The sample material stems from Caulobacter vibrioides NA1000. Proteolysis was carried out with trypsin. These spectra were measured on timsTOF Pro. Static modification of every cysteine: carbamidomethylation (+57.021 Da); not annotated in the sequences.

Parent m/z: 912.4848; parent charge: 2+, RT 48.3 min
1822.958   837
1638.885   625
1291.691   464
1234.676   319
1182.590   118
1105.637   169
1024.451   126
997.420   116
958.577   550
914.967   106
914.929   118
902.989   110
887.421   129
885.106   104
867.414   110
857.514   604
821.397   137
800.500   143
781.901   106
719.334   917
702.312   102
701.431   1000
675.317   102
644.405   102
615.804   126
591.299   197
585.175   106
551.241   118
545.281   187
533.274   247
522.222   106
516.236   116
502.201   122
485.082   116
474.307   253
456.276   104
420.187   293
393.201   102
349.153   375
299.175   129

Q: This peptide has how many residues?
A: Residue count: 18.

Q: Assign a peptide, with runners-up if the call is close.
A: ANYALGEFTGVGGLTVVR [99%]

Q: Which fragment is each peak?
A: 349.15 (b3); 420.19 (b4); 474.31 (y4); 516.24 (b5-NH3); 533.27 (b5); 644.41 (y6); 701.43 (y7); 702.31 (b7-NH3); 719.33 (b7); 800.50 (y8); 857.51 (y9); 958.58 (y10); 1105.64 (y11); 1234.68 (y12); 1291.69 (y13); 1638.89 (y16)